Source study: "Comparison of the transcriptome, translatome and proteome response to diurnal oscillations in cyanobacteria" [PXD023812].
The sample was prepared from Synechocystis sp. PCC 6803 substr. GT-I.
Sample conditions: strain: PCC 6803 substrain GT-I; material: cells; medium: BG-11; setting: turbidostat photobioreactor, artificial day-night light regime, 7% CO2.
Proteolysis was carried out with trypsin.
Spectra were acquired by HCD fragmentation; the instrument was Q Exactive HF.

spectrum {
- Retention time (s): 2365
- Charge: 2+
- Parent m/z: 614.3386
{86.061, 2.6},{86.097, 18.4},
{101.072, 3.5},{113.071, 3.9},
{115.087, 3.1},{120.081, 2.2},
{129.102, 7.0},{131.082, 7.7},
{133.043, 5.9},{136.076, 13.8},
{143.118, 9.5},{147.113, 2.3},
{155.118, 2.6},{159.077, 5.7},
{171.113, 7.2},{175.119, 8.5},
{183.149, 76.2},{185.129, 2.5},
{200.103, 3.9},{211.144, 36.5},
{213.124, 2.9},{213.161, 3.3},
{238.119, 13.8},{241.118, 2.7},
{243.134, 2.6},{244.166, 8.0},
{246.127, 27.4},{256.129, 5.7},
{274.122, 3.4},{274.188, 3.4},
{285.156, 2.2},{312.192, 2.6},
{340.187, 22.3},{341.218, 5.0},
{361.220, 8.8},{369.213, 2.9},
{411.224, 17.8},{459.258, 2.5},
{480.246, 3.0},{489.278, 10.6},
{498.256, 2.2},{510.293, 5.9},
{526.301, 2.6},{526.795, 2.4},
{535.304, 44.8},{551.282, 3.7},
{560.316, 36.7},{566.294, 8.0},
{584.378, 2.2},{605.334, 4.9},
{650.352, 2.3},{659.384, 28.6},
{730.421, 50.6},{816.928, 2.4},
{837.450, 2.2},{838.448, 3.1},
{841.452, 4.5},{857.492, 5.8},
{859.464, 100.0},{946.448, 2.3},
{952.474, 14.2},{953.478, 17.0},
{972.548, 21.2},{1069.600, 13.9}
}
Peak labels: 175.12: y1 +R | 274.19: y2 +V | 361.22: y3 +S | 489.28: y4 +Q | 560.32: y5 +A | 659.38: y6 +V | 730.42: y7 +A | 859.46: y8 +E | 972.55: y9 +I | 1069.60: y10 +P | 535.30: y10(2+) | 159.08: b2 +GT | 256.13: b3 +P | 369.21: b4 +I | 498.26: b5 +E | 841.45: y8-18 | 526.30: y10-18(2+) | 526.80: y10-17(2+) | 238.12: b3-18 | 480.25: b5-18 | 551.28: b6-18 | 650.35: b7-18 | 131.08: a2 | 341.22: a4 | 605.33: prec-18(2+) | 143.12: AV-28 internal | 171.11: AV internal | 183.15: PI-28 internal | 200.10: AQ internal | 211.14: PI internal | 243.13: IE internal | 312.19: TPI internal | 340.19: PIE internal | 411.22: PIEA internal | 510.29: PIEAV internal | 86.10: immonium L/I | 101.07: immonium Q
Call: GTPIEAVAQSVR (confidence 99%)
Molecular formula: C52H90N16O18
Calculated monoisotopic mass: 1226.6619 Da
Precursor error: +0.6 ppm
Share of listed intensity explained: 79%
Cleavages seen: 10 of 11
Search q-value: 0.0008
From protein: Allophycocyanin alpha chain (apcA, Q01951)
Measured neutral mass: 1226.663 Da